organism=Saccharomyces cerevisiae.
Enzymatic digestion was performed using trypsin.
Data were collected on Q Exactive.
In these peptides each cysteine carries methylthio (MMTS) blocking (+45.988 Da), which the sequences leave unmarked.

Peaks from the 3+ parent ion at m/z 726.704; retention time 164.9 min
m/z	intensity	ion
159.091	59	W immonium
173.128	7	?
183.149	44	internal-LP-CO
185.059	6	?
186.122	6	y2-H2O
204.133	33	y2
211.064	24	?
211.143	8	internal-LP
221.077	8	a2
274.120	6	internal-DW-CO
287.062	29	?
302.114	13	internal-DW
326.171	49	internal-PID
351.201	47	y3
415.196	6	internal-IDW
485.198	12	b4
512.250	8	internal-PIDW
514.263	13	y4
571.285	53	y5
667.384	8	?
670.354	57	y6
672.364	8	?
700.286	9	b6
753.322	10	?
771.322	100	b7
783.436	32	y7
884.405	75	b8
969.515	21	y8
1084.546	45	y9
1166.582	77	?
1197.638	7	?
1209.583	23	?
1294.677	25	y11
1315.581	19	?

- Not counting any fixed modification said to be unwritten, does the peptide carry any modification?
  No reportable modification.

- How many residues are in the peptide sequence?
  Number of residues: 19.

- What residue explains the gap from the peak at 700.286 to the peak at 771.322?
  The gap equals 71.036 and corresponds to alanine (A), which has a residue mass of 71.037.

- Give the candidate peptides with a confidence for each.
  1. CVVHTNALPIDWLVGYFGK, probability 99%

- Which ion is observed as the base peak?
  The ion observed at m/z 771.322 is b7. It represents the first 7 residues (CVVHTNA), charge 1+.

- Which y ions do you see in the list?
  y2, y3, y4, y5, y6, y7, y8, y9 and y11.

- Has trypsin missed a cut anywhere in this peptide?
  No site was missed.